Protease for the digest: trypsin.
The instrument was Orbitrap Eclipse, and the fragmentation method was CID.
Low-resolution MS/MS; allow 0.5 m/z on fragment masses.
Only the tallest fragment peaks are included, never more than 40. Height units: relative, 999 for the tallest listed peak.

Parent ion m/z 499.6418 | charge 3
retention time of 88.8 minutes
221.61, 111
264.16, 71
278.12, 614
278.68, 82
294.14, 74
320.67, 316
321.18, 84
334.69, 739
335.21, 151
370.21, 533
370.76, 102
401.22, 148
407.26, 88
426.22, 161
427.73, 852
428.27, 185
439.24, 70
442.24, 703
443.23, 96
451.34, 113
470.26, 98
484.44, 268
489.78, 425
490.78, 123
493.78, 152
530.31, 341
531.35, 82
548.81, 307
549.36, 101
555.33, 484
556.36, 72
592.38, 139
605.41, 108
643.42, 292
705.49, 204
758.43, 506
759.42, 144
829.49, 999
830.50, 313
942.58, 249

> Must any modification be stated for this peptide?
Yes. To report: a TMTpro tag on the N-terminus.

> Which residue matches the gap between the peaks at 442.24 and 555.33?
The difference is 113.09, which corresponds to leucine or isoleucine (L/I), residue mass 113.08.

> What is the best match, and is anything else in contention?
[+304.2071]-HLLADLELLR
ID confidence: 0.99
Alternatives: -

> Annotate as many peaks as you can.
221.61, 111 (b(1)^2)
264.16, 71 (unknown)
278.12, 614 (b(2)^2)
278.68, 82 (unknown)
294.14, 74 (unknown)
320.67, 316 (unknown)
321.18, 84 (unknown)
334.69, 739 (b(3)^2)
335.21, 151 (unknown)
370.21, 533 (b(4)^2)
370.76, 102 (unknown)
401.22, 148 (y(3))
407.26, 88 (unknown)
426.22, 161 (unknown)
427.73, 852 (b(5)^2)
428.27, 185 (unknown)
439.24, 70 (unknown)
442.24, 703 (b(1))
443.23, 96 (b(1) 13C)
451.34, 113 (unknown)
470.26, 98 (unknown)
484.44, 268 (b(6)^2)
489.78, 425 (unknown)
490.78, 123 (unknown)
493.78, 152 (prec-H2O^3)
530.31, 341 (y(4))
531.35, 82 (y(4) 13C)
548.81, 307 (b(7)^2)
549.36, 101 (unknown)
555.33, 484 (b(2))
556.36, 72 (b(2) 13C)
592.38, 139 (unknown)
605.41, 108 (b(8)^2)
643.42, 292 (y(5))
705.49, 204 (unknown)
758.43, 506 (y(6))
759.42, 144 (y(6) 13C)
829.49, 999 (y(7))
830.50, 313 (y(7) 13C)
942.58, 249 (y(8))

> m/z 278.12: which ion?
That's b(2)^2 at m/z 278.12, in other words the first 2 residues (HL), charge 2+.

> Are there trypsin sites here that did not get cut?
Count: 0.

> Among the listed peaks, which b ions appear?
b1, b2, b3, b4, b5, b6, b7 and b8.

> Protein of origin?
Proline iminopeptidase (KY5_1937c, A0A291Q637), residues 91 to 100.